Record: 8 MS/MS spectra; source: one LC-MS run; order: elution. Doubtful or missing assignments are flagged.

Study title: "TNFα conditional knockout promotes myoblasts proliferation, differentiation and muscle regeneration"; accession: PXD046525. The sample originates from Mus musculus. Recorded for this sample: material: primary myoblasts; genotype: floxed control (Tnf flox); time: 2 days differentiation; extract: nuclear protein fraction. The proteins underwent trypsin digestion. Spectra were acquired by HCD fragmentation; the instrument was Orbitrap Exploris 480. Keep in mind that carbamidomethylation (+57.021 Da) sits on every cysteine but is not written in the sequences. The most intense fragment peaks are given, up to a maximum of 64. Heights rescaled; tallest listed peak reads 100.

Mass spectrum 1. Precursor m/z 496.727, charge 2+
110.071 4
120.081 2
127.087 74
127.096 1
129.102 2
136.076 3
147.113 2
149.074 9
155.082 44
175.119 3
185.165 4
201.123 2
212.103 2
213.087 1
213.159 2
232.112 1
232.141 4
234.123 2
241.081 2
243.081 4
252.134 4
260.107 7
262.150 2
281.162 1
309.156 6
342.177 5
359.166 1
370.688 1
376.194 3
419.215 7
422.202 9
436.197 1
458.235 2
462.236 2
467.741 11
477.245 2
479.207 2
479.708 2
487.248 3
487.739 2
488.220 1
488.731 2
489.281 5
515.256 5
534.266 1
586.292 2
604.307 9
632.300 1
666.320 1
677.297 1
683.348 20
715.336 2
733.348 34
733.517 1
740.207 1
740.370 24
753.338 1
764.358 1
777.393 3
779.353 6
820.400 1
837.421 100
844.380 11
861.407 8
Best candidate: MQEDLNSR
Assignment confidence: 0.99
Not ruled out: none found
Share of listed intensity explained: 21%
Protein: Microtubule-actin cross-linking factor 1, isoforms 1/2/3/4 (Macf1, Q9QXZ0)
Protein positions: 4512-4519
Measured neutral mass: 991.439 Da
Fragment annotation:
110.071 4 n/a
120.081 2 n/a
127.087 74 n/a
127.096 1 n/a
129.102 2 n/a
136.076 3 n/a
147.113 2 n/a
149.074 9 n/a
155.082 44 n/a
175.119 3 y_1
185.165 4 n/a
201.123 2 n/a
212.103 2 n/a
213.087 1 n/a
213.159 2 n/a
232.112 1 a_2
232.141 4 n/a
234.123 2 n/a
241.081 2 n/a
243.081 4 b_2-NH3
252.134 4 n/a
260.107 7 b_2
262.150 2 y_2
281.162 1 n/a
309.156 6 n/a
342.177 5 n/a
359.166 1 y_3-NH3
370.688 1 n/a
376.194 3 y_3
419.215 7 n/a
422.202 9 y_7-H2O^2+
436.197 1 n/a
458.235 2 n/a
462.236 2 n/a
467.741 11 n/a
477.245 2 n/a
479.207 2 n/a
479.708 2 n/a
487.248 3 n/a
487.739 2 n/a
488.220 1 n/a
488.731 2 n/a
489.281 5 y_4
515.256 5 n/a
534.266 1 n/a
586.292 2 y_5-H2O
604.307 9 y_5
632.300 1 n/a
666.320 1 n/a
677.297 1 n/a
683.348 20 n/a
715.336 2 y_6-H2O
733.348 34 y_6
733.517 1 n/a
740.207 1 n/a
740.370 24 n/a
753.338 1 n/a
764.358 1 n/a
777.393 3 n/a
779.353 6 n/a
820.400 1 n/a
837.421 100 n/a
844.380 11 y_7-NH3
861.407 8 y_7

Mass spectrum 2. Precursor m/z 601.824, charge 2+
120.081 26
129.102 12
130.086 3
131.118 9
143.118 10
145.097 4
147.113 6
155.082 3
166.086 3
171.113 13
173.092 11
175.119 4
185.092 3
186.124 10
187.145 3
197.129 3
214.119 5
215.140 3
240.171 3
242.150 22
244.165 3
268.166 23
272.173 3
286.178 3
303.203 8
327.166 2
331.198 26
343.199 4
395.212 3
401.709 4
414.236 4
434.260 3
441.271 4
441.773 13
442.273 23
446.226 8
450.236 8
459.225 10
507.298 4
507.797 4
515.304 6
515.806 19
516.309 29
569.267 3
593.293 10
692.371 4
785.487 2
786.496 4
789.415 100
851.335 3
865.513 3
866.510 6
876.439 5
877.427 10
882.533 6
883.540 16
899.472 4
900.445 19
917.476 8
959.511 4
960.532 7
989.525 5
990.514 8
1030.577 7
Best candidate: ATIQPVFDPSK
Assignment confidence: 0.99
Not ruled out: none found
Share of listed intensity explained: 55%
Protein: Filamin-C (Flnc, Q8VHX6)
Protein positions: 1148-1158
Measured neutral mass: 1201.633 Da
Fragment annotation:
120.081 26 Imm-F
129.102 12 y_1-H2O
130.086 3 y_1-NH3
131.118 9 n/a
143.118 10 n/a
145.097 4 a_2
147.113 6 y_1
155.082 3 b_2-H2O
166.086 3 n/a
171.113 13 n/a
173.092 11 b_2
175.119 4 n/a
185.092 3 int PS
186.124 10 n/a
187.145 3 int TI-CO
197.129 3 int PV
214.119 5 n/a
215.140 3 int TI
240.171 3 n/a
242.150 22 int IQ
244.165 3 n/a
268.166 23 b_3-H2O
272.173 3 n/a
286.178 3 b_3
303.203 8 n/a
327.166 2 n/a
331.198 26 y_3
343.199 4 int TIQ
395.212 3 y_7^2+
401.709 4 n/a
414.236 4 b_4
434.260 3 n/a
441.271 4 n/a
441.773 13 n/a
442.273 23 n/a
446.226 8 y_4
450.236 8 y_8-H2O^2+
459.225 10 int PVFD
507.298 4 n/a
507.797 4 n/a
515.304 6 n/a
515.806 19 n/a
516.309 29 n/a
569.267 3 n/a
593.293 10 y_5
692.371 4 y_6
785.487 2 n/a
786.496 4 n/a
789.415 100 y_7
851.335 3 n/a
865.513 3 n/a
866.510 6 n/a
876.439 5 n/a
877.427 10 n/a
882.533 6 n/a
883.540 16 n/a
899.472 4 y_8-H2O
900.445 19 y_8-NH3
917.476 8 y_8
959.511 4 n/a
960.532 7 n/a
989.525 5 n/a
990.514 8 n/a
1030.577 7 n/a

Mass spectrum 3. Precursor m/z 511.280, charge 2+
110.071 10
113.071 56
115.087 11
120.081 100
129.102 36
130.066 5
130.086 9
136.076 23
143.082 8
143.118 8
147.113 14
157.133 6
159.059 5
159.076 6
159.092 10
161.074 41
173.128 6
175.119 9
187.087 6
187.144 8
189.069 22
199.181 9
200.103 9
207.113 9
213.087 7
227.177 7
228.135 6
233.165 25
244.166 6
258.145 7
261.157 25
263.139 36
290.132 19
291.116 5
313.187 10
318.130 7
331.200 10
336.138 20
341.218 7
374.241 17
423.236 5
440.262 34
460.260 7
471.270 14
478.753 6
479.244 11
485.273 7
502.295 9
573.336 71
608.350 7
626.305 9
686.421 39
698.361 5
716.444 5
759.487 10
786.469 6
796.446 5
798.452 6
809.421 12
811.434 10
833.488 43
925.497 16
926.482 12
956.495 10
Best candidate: GMFLAQINK
Assignment confidence: 0.99
Not ruled out: none found
Share of listed intensity explained: 49%
Protein: Transformation/transcription domain-associated protein (Trrap, Q80YV3)
Protein positions: 1814-1822
Measured neutral mass: 1020.545 Da
Fragment annotation:
110.071 10 n/a
113.071 56 n/a
115.087 11 n/a
120.081 100 Imm-F
129.102 36 y_1-H2O
130.066 5 n/a
130.086 9 y_1-NH3
136.076 23 n/a
143.082 8 n/a
143.118 8 n/a
147.113 14 y_1
157.133 6 n/a
159.059 5 n/a
159.076 6 n/a
159.092 10 n/a
161.074 41 a_2
173.128 6 n/a
175.119 9 n/a
187.087 6 n/a
187.144 8 n/a
189.069 22 b_2
199.181 9 n/a
200.103 9 int AQ
207.113 9 n/a
213.087 7 n/a
227.177 7 n/a
228.135 6 int IN
233.165 25 n/a
244.166 6 n/a
258.145 7 n/a
261.157 25 y_2
263.139 36 n/a
290.132 19 n/a
291.116 5 n/a
313.187 10 int LAQ
318.130 7 b_3-H2O
331.200 10 n/a
336.138 20 b_3
341.218 7 n/a
374.241 17 y_3
423.236 5 n/a
440.262 34 n/a
460.260 7 int FLAQ
471.270 14 n/a
478.753 6 n/a
479.244 11 n/a
485.273 7 y_4-NH3
502.295 9 y_4
573.336 71 y_5
608.350 7 n/a
626.305 9 n/a
686.421 39 y_6
698.361 5 n/a
716.444 5 n/a
759.487 10 n/a
786.469 6 n/a
796.446 5 n/a
798.452 6 n/a
809.421 12 n/a
811.434 10 n/a
833.488 43 y_7
925.497 16 n/a
926.482 12 n/a
956.495 10 n/a

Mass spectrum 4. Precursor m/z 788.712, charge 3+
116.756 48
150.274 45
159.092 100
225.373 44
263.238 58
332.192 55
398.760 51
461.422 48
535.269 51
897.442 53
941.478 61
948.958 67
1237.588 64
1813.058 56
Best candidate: YLSDLHAPGDPAWQCIGAQHK
Assignment confidence: 0.60
Not ruled out: none found
Measured neutral mass: 2363.114 Da
Fragment annotation:
116.756 48 n/a
150.274 45 n/a
159.092 100 Imm-W
225.373 44 n/a
263.238 58 n/a
332.192 55 n/a
398.760 51 n/a
461.422 48 n/a
535.269 51 n/a
897.442 53 b_8
941.478 61 y_8
948.958 67 n/a
1237.588 64 b_12
1813.058 56 n/a

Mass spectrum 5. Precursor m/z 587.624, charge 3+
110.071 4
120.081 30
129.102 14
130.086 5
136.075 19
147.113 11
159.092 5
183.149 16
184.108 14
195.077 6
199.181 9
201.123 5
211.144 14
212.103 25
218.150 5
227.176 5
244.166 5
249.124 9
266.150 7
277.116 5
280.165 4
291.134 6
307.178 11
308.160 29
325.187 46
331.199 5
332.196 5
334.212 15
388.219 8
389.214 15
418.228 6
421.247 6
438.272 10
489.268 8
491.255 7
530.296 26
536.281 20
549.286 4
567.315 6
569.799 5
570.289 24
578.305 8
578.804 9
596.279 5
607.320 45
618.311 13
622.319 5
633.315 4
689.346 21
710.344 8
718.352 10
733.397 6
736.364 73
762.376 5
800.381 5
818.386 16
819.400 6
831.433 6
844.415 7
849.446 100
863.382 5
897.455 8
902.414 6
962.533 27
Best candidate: ASLGSLEGEVEAEASSPK
Assignment confidence: 0.99
Not ruled out: none found
Share of listed intensity explained: 13%
Protein: AHNAK nucleoprotein (Ahnak, E9Q616)
Protein positions: 5521-5538
Measured neutral mass: 1759.850 Da
Fragment annotation:
110.071 4 n/a
120.081 30 n/a
129.102 14 y_1-H2O
130.086 5 y_1-NH3
136.075 19 n/a
147.113 11 y_1
159.092 5 n/a
183.149 16 n/a
184.108 14 n/a
195.077 6 n/a
199.181 9 n/a
201.123 5 n/a
211.144 14 n/a
212.103 25 n/a
218.150 5 n/a
227.176 5 n/a
244.166 5 y_2
249.124 9 n/a
266.150 7 n/a
277.116 5 n/a
280.165 4 n/a
291.134 6 n/a
307.178 11 n/a
308.160 29 n/a
325.187 46 n/a
331.199 5 y_3
332.196 5 n/a
334.212 15 n/a
388.219 8 n/a
389.214 15 n/a
418.228 6 y_4
421.247 6 n/a
438.272 10 n/a
489.268 8 y_5
491.255 7 n/a
530.296 26 n/a
536.281 20 n/a
549.286 4 n/a
567.315 6 n/a
569.799 5 n/a
570.289 24 n/a
578.305 8 n/a
578.804 9 n/a
596.279 5 n/a
607.320 45 n/a
618.311 13 y_6
622.319 5 n/a
633.315 4 n/a
689.346 21 y_7
710.344 8 n/a
718.352 10 n/a
733.397 6 n/a
736.364 73 n/a
762.376 5 n/a
800.381 5 y_8-H2O
818.386 16 y_8
819.400 6 n/a
831.433 6 n/a
844.415 7 b_9
849.446 100 n/a
863.382 5 n/a
897.455 8 n/a
902.414 6 n/a
962.533 27 n/a

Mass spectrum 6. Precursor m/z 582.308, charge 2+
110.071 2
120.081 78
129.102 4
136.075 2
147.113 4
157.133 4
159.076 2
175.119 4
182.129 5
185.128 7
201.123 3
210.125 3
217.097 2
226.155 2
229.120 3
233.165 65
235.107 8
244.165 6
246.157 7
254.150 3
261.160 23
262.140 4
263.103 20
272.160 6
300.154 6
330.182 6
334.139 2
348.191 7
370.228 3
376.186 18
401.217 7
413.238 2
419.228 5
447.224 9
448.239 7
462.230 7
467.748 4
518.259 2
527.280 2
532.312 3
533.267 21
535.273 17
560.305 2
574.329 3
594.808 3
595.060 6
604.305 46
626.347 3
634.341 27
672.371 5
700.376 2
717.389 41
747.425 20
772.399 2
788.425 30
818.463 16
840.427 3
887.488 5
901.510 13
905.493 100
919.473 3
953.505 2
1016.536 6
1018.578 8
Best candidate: FDLALAASEAR
Assignment confidence: 0.99
Not ruled out: none found
Share of listed intensity explained: 47%
Protein: RNA polymerase-associated protein CTR9 homolog (Ctr9, Q62018)
Protein positions: 805-815
Measured neutral mass: 1162.601 Da
Fragment annotation:
110.071 2 n/a
120.081 78 Imm-F
129.102 4 n/a
136.075 2 n/a
147.113 4 n/a
157.133 4 int LA-CO
159.076 2 int AS
175.119 4 y_1
182.129 5 n/a
185.128 7 int LA
201.123 3 int DL-CO
210.125 3 n/a
217.097 2 n/a
226.155 2 n/a
229.120 3 int DL
233.165 65 n/a
235.107 8 a_2
244.165 6 n/a
246.157 7 y_2
254.150 3 n/a
261.160 23 n/a
262.140 4 n/a
263.103 20 b_2
272.160 6 n/a
300.154 6 int DLA
330.182 6 n/a
334.139 2 n/a
348.191 7 a_3
370.228 3 n/a
376.186 18 b_3
401.217 7 n/a
413.238 2 int DLAL
419.228 5 a_4
447.224 9 b_4
448.239 7 n/a
462.230 7 y_4
467.748 4 n/a
518.259 2 n/a
527.280 2 n/a
532.312 3 a_5
533.267 21 y_5
535.273 17 n/a
560.305 2 b_5
574.329 3 n/a
594.808 3 n/a
595.060 6 n/a
604.305 46 y_6
626.347 3 n/a
634.341 27 n/a
672.371 5 n/a
700.376 2 n/a
717.389 41 y_7
747.425 20 n/a
772.399 2 n/a
788.425 30 y_8
818.463 16 n/a
840.427 3 n/a
887.488 5 n/a
901.510 13 y_9
905.493 100 n/a
919.473 3 n/a
953.505 2 n/a
1016.536 6 y_10
1018.578 8 n/a

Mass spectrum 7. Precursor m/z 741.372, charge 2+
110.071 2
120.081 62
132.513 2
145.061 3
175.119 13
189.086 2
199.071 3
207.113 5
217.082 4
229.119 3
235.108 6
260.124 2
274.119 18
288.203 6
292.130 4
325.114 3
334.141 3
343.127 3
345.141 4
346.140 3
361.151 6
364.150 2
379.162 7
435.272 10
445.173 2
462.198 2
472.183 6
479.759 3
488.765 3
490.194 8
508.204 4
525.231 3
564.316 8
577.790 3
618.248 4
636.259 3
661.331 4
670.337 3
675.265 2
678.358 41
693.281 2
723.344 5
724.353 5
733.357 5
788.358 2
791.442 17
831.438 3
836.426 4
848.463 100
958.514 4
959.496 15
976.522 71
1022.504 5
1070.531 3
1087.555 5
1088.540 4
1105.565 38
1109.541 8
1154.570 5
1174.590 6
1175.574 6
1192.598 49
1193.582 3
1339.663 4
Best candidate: TGTLSWLEQYQR
Assignment confidence: 0.90
Not ruled out: none found
Share of listed intensity explained: 6%
Protein: Zinc fingers and homeoboxes protein 2 (Zhx2, Q8C0C0)
Protein positions: 685-696
Measured neutral mass: 1480.729 Da
Fragment annotation:
110.071 2 n/a
120.081 62 n/a
132.513 2 n/a
145.061 3 n/a
175.119 13 y_1
189.086 2 n/a
199.071 3 n/a
207.113 5 n/a
217.082 4 n/a
229.119 3 n/a
235.108 6 n/a
260.124 2 b_3
274.119 18 n/a
288.203 6 n/a
292.130 4 n/a
325.114 3 n/a
334.141 3 n/a
343.127 3 n/a
345.141 4 n/a
346.140 3 n/a
361.151 6 n/a
364.150 2 n/a
379.162 7 n/a
435.272 10 n/a
445.173 2 n/a
462.198 2 n/a
472.183 6 n/a
479.759 3 n/a
488.765 3 n/a
490.194 8 n/a
508.204 4 n/a
525.231 3 n/a
564.316 8 n/a
577.790 3 n/a
618.248 4 n/a
636.259 3 n/a
661.331 4 n/a
670.337 3 n/a
675.265 2 n/a
678.358 41 n/a
693.281 2 n/a
723.344 5 y_5
724.353 5 n/a
733.357 5 n/a
788.358 2 n/a
791.442 17 n/a
831.438 3 n/a
836.426 4 y_6
848.463 100 n/a
958.514 4 n/a
959.496 15 n/a
976.522 71 n/a
1022.504 5 y_7
1070.531 3 n/a
1087.555 5 n/a
1088.540 4 n/a
1105.565 38 n/a
1109.541 8 y_8
1154.570 5 n/a
1174.590 6 n/a
1175.574 6 n/a
1192.598 49 n/a
1193.582 3 n/a
1339.663 4 n/a
Probably co-isolated: GSFSEQGINEFLR, charge 2, m/z 742.36; its peaks: b_2 145.061, y_2 288.203, b_3 292.130, b_4 379.162, y_3 435.272, b_5 508.204, y_4 564.316, b_6 636.259, y_5 678.358, b_7 693.281, y_6 791.442, y_7 848.463, y_8 976.522, y_9 1105.565, y_10 1192.598, y_11 1339.663

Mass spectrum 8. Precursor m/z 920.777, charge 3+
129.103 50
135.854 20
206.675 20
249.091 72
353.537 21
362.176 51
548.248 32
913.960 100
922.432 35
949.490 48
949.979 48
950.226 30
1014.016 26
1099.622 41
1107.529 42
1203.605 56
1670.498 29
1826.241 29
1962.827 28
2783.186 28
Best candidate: M[Oxidation]TLWWEAPLNDGCAPVTHYIIEK
Assignment confidence: 0.90
Not ruled out: none found
Share of listed intensity explained: 52%
Protein: Titin (Ttn, A2ASS6)
Protein positions: 29858-29880
Measured neutral mass: 2759.309 Da
Fragment annotation:
129.103 50 y_1-H2O
135.854 20 n/a
206.675 20 n/a
249.091 72 b_2
353.537 21 n/a
362.176 51 b_3
548.248 32 b_4
913.960 100 y_16^2+
922.432 35 n/a
949.490 48 y_17^2+
949.979 48 n/a
950.226 30 n/a
1014.016 26 y_18^2+
1099.622 41 y_9
1107.529 42 n/a
1203.605 56 n/a
1670.498 29 n/a
1826.241 29 n/a
1962.827 28 n/a
2783.186 28 n/a